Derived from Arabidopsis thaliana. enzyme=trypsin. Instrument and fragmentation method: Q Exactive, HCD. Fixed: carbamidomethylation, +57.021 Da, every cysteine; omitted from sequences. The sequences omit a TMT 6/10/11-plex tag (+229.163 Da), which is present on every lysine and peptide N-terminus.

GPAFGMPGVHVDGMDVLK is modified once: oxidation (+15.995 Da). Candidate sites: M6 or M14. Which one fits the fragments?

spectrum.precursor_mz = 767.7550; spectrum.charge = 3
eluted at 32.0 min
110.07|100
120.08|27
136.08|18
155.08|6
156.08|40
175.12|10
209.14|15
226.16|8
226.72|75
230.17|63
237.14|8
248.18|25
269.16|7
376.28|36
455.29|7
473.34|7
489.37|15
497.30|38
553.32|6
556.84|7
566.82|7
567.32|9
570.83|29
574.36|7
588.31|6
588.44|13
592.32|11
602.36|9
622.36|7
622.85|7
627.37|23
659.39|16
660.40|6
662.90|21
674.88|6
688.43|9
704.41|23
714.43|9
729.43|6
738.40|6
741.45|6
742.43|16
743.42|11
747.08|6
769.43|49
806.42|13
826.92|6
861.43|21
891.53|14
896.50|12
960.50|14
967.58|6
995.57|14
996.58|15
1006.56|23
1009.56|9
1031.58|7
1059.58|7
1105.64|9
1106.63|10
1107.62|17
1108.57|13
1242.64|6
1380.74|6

Supporting ion data: y6 at 891.53, b8 at 960.50 and y7 at 1006.56. Fit: M6, not M14. Site = M6; peptide = GPAFGM(+15.99)PGVHVDGMDVLK.

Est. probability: 99%
Assigned peaks: 110.07 (imm H), 120.08 (imm F), 230.17 (tag ion), 376.28 (y1), 455.29 (b3), 489.37 (y2), 553.32 (y8(2+)), 574.36 (a4), 588.44 (y3), 602.36 (b4), 659.39 (b5), 660.40 (b5 iso1), 742.43 (b6-CH4SO), 743.42 (b6-CH4SO iso1), 806.42 (b6), 891.53 (y6), 896.50 (b8-CH4SO), 960.50 (b8), 995.57 (b9-CH4SO), 996.58 (b9-CH4SO iso1), 1006.56 (y7), 1031.58 (a9), 1059.58 (b9), 1105.64 (y8), 1106.63 (y8 iso1)